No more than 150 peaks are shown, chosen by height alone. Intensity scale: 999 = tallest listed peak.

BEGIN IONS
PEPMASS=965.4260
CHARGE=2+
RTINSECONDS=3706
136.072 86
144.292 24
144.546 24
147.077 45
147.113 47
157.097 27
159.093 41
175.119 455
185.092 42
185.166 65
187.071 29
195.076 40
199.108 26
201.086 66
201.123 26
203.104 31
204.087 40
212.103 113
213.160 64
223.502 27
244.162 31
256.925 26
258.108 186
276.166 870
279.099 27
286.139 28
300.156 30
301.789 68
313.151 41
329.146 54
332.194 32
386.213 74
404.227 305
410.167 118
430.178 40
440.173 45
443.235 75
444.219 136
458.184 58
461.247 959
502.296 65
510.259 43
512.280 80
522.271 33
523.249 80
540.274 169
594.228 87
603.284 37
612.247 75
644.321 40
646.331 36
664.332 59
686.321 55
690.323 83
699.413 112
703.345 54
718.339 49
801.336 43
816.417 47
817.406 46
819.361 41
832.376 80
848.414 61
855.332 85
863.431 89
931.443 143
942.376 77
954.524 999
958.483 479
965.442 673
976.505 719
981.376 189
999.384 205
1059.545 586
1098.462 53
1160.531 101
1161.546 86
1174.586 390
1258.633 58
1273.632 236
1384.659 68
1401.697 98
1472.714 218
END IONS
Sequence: NPTGGLYEVGSGWC[+47.9847]GQTR [90%]
Bond coverage: 13 of 17 | From protein: Peroxisomal hydratase-dehydrogenase-epimerase (SMACR_09269, A0A8S8ZHD1) | Species: Sordaria macrospora | Residues whose order the peaks leave open: N1-P2, G4-L6, G12-W13
Peak assignments: 175.119 = y1, 276.166 = y2, 404.227 = y3, 461.247 = y4, 612.247 = y5, 855.332 = y7, 942.376 = y8, 999.384 = y9, 1098.462 = y10, 212.103 = b2, 313.151 = b3, 540.274 = b6, 703.345 = b7, 832.376 = b8, 931.443 = b9, 386.213 = y3-H2O, 443.235 = y4-H2O, 444.219 = y4-NH3, 594.228 = y5-H2O, 981.376 = y9-H2O, 195.076 = b2-NH3, 410.167 = b5-NH3, 522.271 = b6-H2O, 523.249 = b6-NH3, 686.321 = b7-NH3, 512.280 = a6, 157.097 = int VG, 199.108 = int PT, 286.139 = int EVG, 159.093 = immonium W

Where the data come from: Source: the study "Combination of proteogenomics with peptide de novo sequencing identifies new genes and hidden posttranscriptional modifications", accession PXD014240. Derived from Sordaria macrospora. Sample details: strain: R19027 (wild type); genotype: wild type; genome: PRJNA391581; material: mycelium; time: 7 days; medium: BMM liquid medium; method: trypsin digestion, pH 8. Digestion of the proteins employed trypsin.